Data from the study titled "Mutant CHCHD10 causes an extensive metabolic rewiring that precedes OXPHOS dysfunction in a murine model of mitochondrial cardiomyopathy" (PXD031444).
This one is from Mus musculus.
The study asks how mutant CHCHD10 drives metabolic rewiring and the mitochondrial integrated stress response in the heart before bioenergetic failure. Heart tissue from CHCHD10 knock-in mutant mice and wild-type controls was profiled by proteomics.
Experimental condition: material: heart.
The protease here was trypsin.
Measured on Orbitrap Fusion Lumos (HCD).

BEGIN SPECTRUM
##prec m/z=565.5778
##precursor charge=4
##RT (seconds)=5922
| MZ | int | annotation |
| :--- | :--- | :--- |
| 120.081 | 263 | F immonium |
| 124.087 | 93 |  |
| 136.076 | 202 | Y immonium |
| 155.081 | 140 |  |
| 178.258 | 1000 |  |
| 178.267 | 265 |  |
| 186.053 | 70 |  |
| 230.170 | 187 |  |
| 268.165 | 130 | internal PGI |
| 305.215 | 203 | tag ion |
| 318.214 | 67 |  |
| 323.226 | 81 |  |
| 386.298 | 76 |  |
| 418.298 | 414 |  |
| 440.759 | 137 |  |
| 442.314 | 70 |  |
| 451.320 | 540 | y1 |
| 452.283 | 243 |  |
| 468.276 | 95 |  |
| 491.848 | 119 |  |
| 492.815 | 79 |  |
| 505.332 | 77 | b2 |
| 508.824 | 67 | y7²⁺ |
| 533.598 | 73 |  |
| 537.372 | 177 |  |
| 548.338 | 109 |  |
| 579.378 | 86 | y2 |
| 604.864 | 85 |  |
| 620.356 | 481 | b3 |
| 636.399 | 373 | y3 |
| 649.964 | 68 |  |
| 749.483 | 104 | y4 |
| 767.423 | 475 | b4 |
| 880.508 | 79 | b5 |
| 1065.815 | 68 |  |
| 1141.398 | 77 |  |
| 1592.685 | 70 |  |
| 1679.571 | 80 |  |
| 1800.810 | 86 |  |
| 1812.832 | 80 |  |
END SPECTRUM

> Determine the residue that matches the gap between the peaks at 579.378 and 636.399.
A difference of 57.021 is observed; it matches glycine (G), residue mass 57.021.

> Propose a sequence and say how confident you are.
1. [+304.2071]-TVDFLEAYPGILGQK[+304.2071]	99%